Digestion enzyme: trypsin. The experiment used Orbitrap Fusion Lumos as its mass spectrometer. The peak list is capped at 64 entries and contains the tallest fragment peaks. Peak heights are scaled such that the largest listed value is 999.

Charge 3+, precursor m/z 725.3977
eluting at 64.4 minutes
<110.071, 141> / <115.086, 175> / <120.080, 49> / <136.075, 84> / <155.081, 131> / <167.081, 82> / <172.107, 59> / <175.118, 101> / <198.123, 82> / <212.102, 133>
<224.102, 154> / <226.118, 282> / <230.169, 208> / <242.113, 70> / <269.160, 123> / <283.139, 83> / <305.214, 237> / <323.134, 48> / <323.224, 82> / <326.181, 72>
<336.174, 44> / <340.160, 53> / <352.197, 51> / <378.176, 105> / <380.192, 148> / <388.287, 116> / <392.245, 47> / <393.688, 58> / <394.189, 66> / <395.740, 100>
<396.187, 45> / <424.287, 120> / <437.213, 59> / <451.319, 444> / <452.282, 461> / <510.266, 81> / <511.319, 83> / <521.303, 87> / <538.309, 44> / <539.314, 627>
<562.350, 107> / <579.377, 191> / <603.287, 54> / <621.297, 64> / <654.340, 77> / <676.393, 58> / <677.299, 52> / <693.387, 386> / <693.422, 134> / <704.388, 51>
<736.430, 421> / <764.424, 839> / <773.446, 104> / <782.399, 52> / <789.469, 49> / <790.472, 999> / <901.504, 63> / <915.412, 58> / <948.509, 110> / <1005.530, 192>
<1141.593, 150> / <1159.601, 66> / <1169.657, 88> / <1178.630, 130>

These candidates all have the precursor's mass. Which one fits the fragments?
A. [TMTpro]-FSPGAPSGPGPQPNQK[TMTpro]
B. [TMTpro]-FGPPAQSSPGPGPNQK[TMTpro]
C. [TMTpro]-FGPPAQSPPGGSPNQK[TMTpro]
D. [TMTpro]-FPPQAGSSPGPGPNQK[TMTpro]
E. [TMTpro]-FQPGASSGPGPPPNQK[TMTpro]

Choice A, [TMTpro]-FSPGAPSGPGPQPNQK[TMTpro].

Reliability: 99%
Peak identities: [(120.080, "immonium F"), (155.081, "internal PG"), (198.123, "internal PQ-CO"), (212.102, "internal PN"), (224.102, "internal SPG-H2O"), (226.118, "internal PQ"), (242.113, "internal SPG"), (283.139, "internal GPQ"), (305.214, "intact tag"), (340.160, "internal QPN"), (380.192, "internal PGPQ"), (395.740, "y4 2+"), (396.187, "internal PSGPG"), (424.287, "a1"), (437.213, "internal PQPN"), (451.319, "y1"), (452.282, "b1"), (511.319, "a2"), (521.303, "b2-H2O"), (539.314, "b2"), (562.350, "y2-NH3"), (579.377, "y2"), (676.393, "y3-NH3"), (693.387, "b4"), (693.422, "y3"), (736.430, "a5"), (764.424, "b5"), (773.446, "y4-NH3"), (790.472, "y4"), (901.504, "y5-NH3"), (948.509, "b7"), (1005.530, "b8"), (1141.593, "b10-H2O"), (1159.601, "b10"), (1169.657, "y8")]